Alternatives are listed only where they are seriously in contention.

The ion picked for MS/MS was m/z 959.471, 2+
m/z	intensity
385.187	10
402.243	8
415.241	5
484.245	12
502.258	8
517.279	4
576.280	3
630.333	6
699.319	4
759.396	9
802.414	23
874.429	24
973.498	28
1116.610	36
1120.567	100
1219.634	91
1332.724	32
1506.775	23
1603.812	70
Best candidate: ENAPC[+71.0371]IVFVDEIDAVGR
Posterior probability: 90%
Mods: propionamide on C5 | Elemental formula: C83H132N22O28S | Monoisotopic mass: 1916.9302 Da | Intensity explained: 84% | Precursor neutral mass: 1916.927 Da | Order taken from the database: E1-A3, E11-I12, A14-R17
Peaks accounted for: y(4) (402.243); y(5) (517.279); y(7) (759.396); y(8) (874.429); y(9) (973.498); y(10) (1120.567); y(11) (1219.634); y(12) (1332.724); y(13) (1506.775); y(14) (1603.812); y(14)^2+ (802.414); b(6) (699.319)

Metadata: Sample from Arabidopsis thaliana. Experimental condition: strain: Col-0; time: 2.5 weeks growth; medium: soil, 16 hour photoperiod. Proteolytic enzyme: trypsin. Recorded on Q Exactive.